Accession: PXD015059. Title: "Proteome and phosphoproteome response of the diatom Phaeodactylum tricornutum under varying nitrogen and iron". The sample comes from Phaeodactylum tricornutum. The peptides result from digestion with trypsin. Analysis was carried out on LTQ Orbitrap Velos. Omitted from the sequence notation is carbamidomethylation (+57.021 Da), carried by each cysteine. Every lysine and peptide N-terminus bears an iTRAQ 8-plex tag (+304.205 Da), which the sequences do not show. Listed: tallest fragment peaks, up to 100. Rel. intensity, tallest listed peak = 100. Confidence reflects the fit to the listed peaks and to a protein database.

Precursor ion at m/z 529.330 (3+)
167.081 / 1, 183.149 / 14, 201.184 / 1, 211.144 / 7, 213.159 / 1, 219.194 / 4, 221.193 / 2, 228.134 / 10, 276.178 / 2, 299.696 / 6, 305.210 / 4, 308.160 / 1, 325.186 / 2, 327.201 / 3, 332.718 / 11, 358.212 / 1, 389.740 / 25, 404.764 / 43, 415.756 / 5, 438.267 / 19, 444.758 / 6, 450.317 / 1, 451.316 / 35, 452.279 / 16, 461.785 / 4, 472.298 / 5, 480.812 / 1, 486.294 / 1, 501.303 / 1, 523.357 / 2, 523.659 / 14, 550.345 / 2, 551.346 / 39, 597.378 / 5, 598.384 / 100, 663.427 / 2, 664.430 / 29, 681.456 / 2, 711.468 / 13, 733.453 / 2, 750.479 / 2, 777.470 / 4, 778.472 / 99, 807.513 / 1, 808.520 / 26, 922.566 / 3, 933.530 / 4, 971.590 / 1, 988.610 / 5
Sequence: FVLNPLFK
P(correct): 90%
Modified residues: only the fixed ones
Formula: C64[13C]14H124N16[15N]2O16
Intensity explained: 85%
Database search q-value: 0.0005
Protein match: Uncharacterized protein (PTTT1_LOCUS54284, A0A8J9SGX4)
Observed mass: 1584.968 Da
Annotation: [(183.149, "int PL-CO"), (211.144, "int PL"), (213.159, "int VL"), (228.134, "int LN"), (299.696, "y2²⁺"), (305.210, "cleaved tag"), (325.186, "int LNP"), (327.201, "int VLN"), (358.212, "int PLF"), (404.764, "y4²⁺"), (438.267, "int LNPL"), (451.316, "y1"), (452.279, "b1"), (461.785, "y5²⁺"), (523.357, "a2"), (523.659, "prec-NH3³⁺"), (551.346, "b2"), (598.384, "y2"), (664.430, "b3"), (711.468, "y3"), (750.479, "a4"), (778.472, "b4"), (808.520, "y4"), (922.566, "y5"), (971.590, "b6-NH3"), (988.610, "b6")]